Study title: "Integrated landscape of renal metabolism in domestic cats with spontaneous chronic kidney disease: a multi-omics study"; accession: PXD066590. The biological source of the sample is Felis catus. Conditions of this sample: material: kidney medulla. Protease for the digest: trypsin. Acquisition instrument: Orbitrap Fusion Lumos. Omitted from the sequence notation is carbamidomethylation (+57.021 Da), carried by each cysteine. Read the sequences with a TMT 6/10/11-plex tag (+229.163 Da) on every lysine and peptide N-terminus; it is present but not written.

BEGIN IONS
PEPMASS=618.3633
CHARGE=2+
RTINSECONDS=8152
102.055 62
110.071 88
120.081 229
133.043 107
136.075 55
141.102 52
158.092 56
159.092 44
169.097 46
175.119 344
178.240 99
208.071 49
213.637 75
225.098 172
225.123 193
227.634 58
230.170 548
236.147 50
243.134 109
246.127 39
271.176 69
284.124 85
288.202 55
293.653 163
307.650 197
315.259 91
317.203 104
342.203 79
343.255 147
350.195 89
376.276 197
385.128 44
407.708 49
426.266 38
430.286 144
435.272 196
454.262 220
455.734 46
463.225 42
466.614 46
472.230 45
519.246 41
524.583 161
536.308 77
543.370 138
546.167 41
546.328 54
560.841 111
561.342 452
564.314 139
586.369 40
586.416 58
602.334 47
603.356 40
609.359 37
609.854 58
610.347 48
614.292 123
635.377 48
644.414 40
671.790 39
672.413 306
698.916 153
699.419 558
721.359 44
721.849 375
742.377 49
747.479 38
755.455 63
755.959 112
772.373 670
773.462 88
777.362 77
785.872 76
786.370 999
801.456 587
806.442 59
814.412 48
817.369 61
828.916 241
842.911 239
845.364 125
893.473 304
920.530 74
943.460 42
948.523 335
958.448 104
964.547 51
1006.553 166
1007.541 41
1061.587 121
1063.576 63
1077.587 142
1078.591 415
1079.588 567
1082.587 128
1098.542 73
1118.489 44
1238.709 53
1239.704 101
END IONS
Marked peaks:
y1: 175.119
y2: 288.202
y3: 435.272
y4: 564.314
y6: 806.442
y7: 893.473
b1: 343.255
b2: 430.286
b3: 543.370
b4: 672.413
b5: 801.456
b6: 948.523
y1-17: 158.092
y2-17: 271.176
a1: 315.259
a4: 644.414
a5: 773.462
a6: 920.530
p-18^2: 609.359
p-17^2: 609.854
int. LEEF: 519.246
immonium E: 102.055
immonium F: 120.081
tag ion: 230.170
Match: LSLEEFIR [0.99]
PTMs: only the fixed ones
Molecular formula: C54[13C]4H95N12[15N]O16
Calculated mass: 1234.7124 Da
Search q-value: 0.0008
Neutral mass: 1234.712 Da